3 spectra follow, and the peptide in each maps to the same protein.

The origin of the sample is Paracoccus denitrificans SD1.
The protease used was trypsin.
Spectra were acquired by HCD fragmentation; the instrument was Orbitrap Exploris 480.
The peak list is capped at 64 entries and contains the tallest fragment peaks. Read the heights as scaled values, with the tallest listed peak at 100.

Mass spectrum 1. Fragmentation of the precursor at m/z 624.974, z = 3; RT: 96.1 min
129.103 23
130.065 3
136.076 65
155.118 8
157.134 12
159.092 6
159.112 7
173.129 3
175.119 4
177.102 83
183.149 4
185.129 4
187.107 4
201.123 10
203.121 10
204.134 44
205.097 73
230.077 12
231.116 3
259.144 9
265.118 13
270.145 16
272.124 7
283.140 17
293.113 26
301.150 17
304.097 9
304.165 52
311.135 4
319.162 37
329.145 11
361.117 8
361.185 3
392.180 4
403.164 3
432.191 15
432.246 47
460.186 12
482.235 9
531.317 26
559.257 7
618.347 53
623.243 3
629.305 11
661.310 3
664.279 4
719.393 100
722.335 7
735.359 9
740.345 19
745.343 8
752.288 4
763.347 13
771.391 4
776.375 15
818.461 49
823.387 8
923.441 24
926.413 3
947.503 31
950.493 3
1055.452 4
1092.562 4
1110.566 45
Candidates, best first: {"GFVMGDGVYEVTSVLDGK": "very strong, 99%"}
Ions assigned:
129.103 23 y1-H2O+
130.065 3 ?
136.076 65 Imm-Y
155.118 8 ?
157.134 12 ?
159.092 6 ?
159.112 7 ?
173.129 3 int(VT-CO)
175.119 4 ?
177.102 83 a2+
183.149 4 ?
185.129 4 ?
187.107 4 y2-NH3+
201.123 10 int(VT)
203.121 10 int(VM-CO)
204.134 44 y2+
205.097 73 b2+
230.077 12 int(GDG)
231.116 3 int(VM)
259.144 9 ?
265.118 13 int(YE-CO)
270.145 16 ?
272.124 7 int(DGV)
283.140 17 ?
293.113 26 int(YE)
301.150 17 y3-H2O+
304.097 9 int(MGD)
304.165 52 b3+
311.135 4 ?
319.162 37 y3+
329.145 11 int(GDGV)
361.117 8 int(MGDG)
361.185 3 ?
392.180 4 int(VYE)
403.164 3 int(VMGD)
432.191 15 ?
432.246 47 y4+
460.186 12 ?
482.235 9 ?
531.317 26 y5+
559.257 7 ?
618.347 53 y6+
623.243 3 ?
629.305 11 ?
661.310 3 ?
664.279 4 b7+
719.393 100 y7+
722.335 7 ?
735.359 9 ?
740.345 19 ?
745.343 8 b8-H2O+
752.288 4 ?
763.347 13 b8+
771.391 4 ?
776.375 15 y15-H2O++
818.461 49 y8+
823.387 8 ?
923.441 24 ?
926.413 3 b9+
947.503 31 y9+
950.493 3 ?
1055.452 4 b10+
1092.562 4 y10-H2O+
1110.566 45 y10+

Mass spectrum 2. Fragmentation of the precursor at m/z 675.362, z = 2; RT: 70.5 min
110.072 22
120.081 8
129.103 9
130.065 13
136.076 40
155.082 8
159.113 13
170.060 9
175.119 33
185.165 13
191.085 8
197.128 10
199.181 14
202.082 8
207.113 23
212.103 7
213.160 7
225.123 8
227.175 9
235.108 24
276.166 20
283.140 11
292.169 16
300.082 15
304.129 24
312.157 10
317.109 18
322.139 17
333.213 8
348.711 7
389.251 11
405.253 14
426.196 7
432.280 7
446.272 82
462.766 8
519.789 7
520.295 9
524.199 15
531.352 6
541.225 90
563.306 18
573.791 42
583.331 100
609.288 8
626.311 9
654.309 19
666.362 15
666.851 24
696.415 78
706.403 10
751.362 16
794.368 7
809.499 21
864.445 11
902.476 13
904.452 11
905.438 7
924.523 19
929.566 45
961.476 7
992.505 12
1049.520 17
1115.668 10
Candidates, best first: {"(pyro)-QLSNDILHGITR": "very strong, 99%"}
Ions assigned:
110.072 22 Imm-H
120.081 8 ?
129.103 9 ?
130.065 13 ?
136.076 40 ?
155.082 8 ?
159.113 13 ?
170.060 9 ?
175.119 33 y1+
185.165 13 ?
191.085 8 ?
197.128 10 a2+
199.181 14 int(IL-CO)
202.082 8 int(SN)
207.113 23 b2-H2O+
212.103 7 ?
213.160 7 ?
225.123 8 b2+
227.175 9 int(IL)
235.108 24 ?
276.166 20 y2+
283.140 11 ?
292.169 16 ?
300.082 15 ?
304.129 24 ?
312.157 10 b3+
317.109 18 int(SND)
322.139 17 ?
333.213 8 ?
348.711 7 y6++
389.251 11 y3+
405.253 14 y7++
426.196 7 b4+
432.280 7 ?
446.272 82 y4+
462.766 8 y8++
519.789 7 y9++
520.295 9 y9++ 13C
524.199 15 b5-NH3+
531.352 6 ?
541.225 90 b5+
563.306 18 y10++
573.791 42 ?
583.331 100 y5+
609.288 8 ?
626.311 9 a6+
654.309 19 b6+
666.362 15 parent-H2O++
666.851 24 parent-NH3++
696.415 78 y6+
706.403 10 ?
751.362 16 ?
794.368 7 ?
809.499 21 y7+
864.445 11 ?
902.476 13 ?
904.452 11 b8+
905.438 7 ?
924.523 19 y8+
929.566 45 ?
961.476 7 b9+
992.505 12 ?
1049.520 17 ?
1115.668 10 ?

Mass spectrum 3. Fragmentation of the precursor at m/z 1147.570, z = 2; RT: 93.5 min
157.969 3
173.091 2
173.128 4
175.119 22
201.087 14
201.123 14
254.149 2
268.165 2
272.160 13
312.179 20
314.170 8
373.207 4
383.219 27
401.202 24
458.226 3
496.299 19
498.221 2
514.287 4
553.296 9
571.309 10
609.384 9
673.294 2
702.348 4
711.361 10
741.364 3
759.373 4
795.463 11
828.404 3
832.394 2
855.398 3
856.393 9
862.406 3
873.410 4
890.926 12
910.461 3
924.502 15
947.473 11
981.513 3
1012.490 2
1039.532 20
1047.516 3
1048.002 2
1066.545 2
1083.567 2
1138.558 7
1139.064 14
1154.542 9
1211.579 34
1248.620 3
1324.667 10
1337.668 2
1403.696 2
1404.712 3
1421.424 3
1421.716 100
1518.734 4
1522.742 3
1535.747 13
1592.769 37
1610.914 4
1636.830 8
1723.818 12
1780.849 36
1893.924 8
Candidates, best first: {"SLAELGMGNPLGDDEWLLAHR": "very strong, 99%"}
Ions assigned:
157.969 3 ?
173.091 2 int(AE-CO)
173.128 4 a2+
175.119 22 y1+
201.087 14 int(AE)
201.123 14 b2+
254.149 2 b3-H2O+
268.165 2 int(PLG)
272.160 13 b3+
312.179 20 y2+
314.170 8 int(LAE)
373.207 4 a4+
383.219 27 y3+
401.202 24 b4+
458.226 3 ?
496.299 19 y4+
498.221 2 int(PLGDD)
514.287 4 b5+
553.296 9 b6-H2O+
571.309 10 b6+
609.384 9 y5+
673.294 2 ?
702.348 4 b7+
711.361 10 y12++
741.364 3 b8-H2O+
759.373 4 b8+
795.463 11 y6+
828.404 3 ?
832.394 2 ?
855.398 3 b9-H2O+
856.393 9 b9-NH3+
862.406 3 y15++
873.410 4 b9+
890.926 12 y16++
910.461 3 ?
924.502 15 y7+
947.473 11 y17++
981.513 3 ?
1012.490 2 ?
1039.532 20 y8+
1047.516 3 y19++
1048.002 2 ?
1066.545 2 ?
1083.567 2 ?
1138.558 7 parent-H2O++
1139.064 14 parent-NH3++
1154.542 9 y9+
1211.579 34 y10+
1248.620 3 ?
1324.667 10 y11+
1337.668 2 ?
1403.696 2 y12-H2O+
1404.712 3 ?
1421.424 3 ?
1421.716 100 y12+
1518.734 4 y13-NH3+
1522.742 3 ?
1535.747 13 y13+
1592.769 37 y14+
1610.914 4 ?
1636.830 8 ?
1723.818 12 y15+
1780.849 36 y16+
1893.924 8 y17+

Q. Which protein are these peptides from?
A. Probable branched-chain-amino-acid aminotransferase (Pden_0798, A1B066).

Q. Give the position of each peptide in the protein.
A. GFVMGDGVYEVTSVLDGK (25-42), SLAELGMGNPLGDDEWLLAHR (56-76), QLSNDILHGITR (200-211).

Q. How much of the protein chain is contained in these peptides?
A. Sequence coverage: 51/286 residues, 18%.